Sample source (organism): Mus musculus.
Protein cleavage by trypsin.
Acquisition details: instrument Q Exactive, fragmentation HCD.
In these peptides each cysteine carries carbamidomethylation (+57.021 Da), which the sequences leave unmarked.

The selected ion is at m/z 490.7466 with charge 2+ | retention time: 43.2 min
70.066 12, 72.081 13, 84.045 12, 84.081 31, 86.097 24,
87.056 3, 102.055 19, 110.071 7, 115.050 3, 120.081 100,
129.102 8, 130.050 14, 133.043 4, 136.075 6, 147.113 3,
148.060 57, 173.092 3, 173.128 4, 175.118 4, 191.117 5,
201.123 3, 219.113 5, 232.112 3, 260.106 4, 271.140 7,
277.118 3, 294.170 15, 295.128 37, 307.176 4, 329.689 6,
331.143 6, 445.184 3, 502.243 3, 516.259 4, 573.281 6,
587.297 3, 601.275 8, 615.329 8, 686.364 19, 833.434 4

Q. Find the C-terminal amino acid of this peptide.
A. Glutamate, i.e. E.

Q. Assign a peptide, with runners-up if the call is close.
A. IK(+114.04)CVAFE
Confidence: probable, 95%
Not ruled out: nothing close

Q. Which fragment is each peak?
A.
V immonium	72.081
E-H2O immonium	84.045
L/I immonium	86.097
E immonium	102.055
F immonium	120.081
y1-H2O+	130.050
C(cam) immonium	133.043
y1+	148.060
int. AF-CO	191.117
int. AF	219.113
int. CV-CO	232.112
int. CV	260.106
y2-H2O+	277.118
y2+	295.128
int. CVA	331.143
int. K(+114.04)CV	502.243
b3+	516.259
int. K(+114.04)CVA	573.281
b4+	615.329
b5+	686.364
b6+	833.434

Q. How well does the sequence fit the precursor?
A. Against the calculated m/z of 490.7471, the error is -1.1 ppm.